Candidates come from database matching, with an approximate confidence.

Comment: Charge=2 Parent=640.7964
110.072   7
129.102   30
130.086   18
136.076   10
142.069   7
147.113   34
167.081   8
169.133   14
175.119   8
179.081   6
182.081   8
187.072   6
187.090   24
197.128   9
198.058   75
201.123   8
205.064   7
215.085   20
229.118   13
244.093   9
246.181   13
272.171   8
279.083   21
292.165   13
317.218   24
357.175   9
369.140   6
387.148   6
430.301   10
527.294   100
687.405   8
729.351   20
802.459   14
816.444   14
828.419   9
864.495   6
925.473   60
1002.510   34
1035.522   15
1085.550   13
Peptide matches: {"M[Oxidation]MGEEEQIAVK": "55%", "MM[Oxidation]GEEEQIAVK": "40%"}
Species: Spodoptera frugiperda
Ions assigned for the first candidate:
129.102  y1-H2O
130.086  y1-NH3
147.113  y1
215.085  b2-CH4SO
246.181  y2
279.083  b2
317.218  y3
369.140  internal-EEQ-H2O
387.148  internal-EEQ
430.301  y4
687.405  y6
816.444  y7
1002.510  y9

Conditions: The study's record names Spodoptera frugiperda and Trichoplusia ni. Recorded for this sample: strain: Sf21; material: cells; extract: tryptic peptides, high pH reversed-phase prefractionated; method: MaxQuant Andromeda peak list, HCD FTMS. enzyme=trypsin. Multiply charged fragments may be listed at their singly charged m/z, since the data were charge-deconvoluted.